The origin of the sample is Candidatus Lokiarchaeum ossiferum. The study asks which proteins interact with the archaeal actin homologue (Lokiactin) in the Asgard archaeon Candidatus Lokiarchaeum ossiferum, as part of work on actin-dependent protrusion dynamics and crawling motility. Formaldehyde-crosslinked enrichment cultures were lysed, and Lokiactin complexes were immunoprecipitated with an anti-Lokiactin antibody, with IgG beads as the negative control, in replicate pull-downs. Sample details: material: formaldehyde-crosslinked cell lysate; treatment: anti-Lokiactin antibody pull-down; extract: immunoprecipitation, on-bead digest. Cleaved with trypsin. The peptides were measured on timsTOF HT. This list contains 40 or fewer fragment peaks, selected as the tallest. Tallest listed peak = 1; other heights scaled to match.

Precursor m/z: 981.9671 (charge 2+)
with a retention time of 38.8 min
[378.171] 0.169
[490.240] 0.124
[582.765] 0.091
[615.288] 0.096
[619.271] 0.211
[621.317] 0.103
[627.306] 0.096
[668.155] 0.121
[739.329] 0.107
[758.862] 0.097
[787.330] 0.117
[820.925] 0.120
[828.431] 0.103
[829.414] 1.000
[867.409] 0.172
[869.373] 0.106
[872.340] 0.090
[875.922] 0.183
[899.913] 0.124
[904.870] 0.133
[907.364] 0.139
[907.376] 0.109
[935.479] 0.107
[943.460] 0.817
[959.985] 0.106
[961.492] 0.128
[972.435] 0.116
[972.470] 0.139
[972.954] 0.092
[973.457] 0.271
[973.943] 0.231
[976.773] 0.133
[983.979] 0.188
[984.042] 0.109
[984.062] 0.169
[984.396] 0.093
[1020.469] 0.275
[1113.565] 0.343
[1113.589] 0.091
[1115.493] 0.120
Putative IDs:
* DVYTQDQGINPLENSNR, 0.99
Molecular formula: C81H127N25O32; Calculated monoisotopic mass: 1961.9079 Da; Error: +6.0 ppm; Explained intensity: 49%; Bond coverage: 8 of 16; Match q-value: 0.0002; From protein: SAM-dependent chlorinase/fluorinase (NEF87_001844, A0ABY6HSL4); Location: 140-156
Peaks accounted for: 490.240 = y4 | 619.271 = y5 | 829.414 = y7 | 943.460 = y8 | 1113.565 = y10 | 621.317 = y11^2 | 378.171 = b3 | 907.376 = b8 | 1020.469 = b9 | 972.954 = precursor-18^2 | 973.457 = precursor-17^2